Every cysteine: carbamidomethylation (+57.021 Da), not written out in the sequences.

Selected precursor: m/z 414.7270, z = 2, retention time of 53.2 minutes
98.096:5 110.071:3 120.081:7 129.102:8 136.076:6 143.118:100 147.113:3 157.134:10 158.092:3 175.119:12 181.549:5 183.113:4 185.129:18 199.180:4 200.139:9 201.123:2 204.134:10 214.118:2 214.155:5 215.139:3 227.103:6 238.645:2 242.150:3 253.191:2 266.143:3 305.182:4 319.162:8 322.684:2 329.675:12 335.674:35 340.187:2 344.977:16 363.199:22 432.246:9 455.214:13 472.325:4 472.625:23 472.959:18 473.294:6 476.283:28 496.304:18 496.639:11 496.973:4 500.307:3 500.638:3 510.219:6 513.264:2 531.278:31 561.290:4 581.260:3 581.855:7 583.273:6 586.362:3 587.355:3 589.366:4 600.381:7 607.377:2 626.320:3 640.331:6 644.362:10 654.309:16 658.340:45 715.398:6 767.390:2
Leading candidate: AVPELDGK
Conf.: 99%
Mods: none
Calculated mass: 827.4389 Da
Precursor mass error: +0.7 ppm
Bond coverage: 6 of 7
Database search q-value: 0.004
Species: Mus musculus
Precursor neutral mass: 827.439 Da
Cleavage: one end was not made by the enzyme
Peak labels: 143.118 (a2), 658.340 (y6), 455.214 (internal PELD), 329.675 (y6++), 204.134 (y2), 432.246 (y4), 319.162 (y3), 129.102 (y1-H2O), 640.331 (y6-H2O), 561.290 (y5), 147.113 (y1), 340.187 (internal PEL)

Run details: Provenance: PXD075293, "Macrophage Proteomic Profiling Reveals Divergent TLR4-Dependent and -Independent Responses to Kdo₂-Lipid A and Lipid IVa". Organism of origin: Mus musculus. Immortalized mouse bone-marrow-derived macrophages were stimulated with hexa-acylated Kdo2-lipid A or tetra-acylated lipid IVa extracellularly, by transfection, or by Pam3CSK4 priming followed by transfection (non-canonical inflammasome stimulation), and profiled by label-free proteomics. These runs are a pilot comparing acyloxyacyl hydrolase (AOAH) knockout and wild-type macrophages under double stimulation with Kdo2-lipid A. Conditions of this sample: strain: immortalized bone-marrow-derived macrophages (iBMDM); material: cells; genotype: wild type; treatment: Pam3CSK4 priming then transfected Kdo2-lipid A (double stimulation); time: 6 h priming then 24 h transfection. The proteins underwent trypsin digestion. Fragmentation: HCD; instrument: LTQ Orbitrap Elite.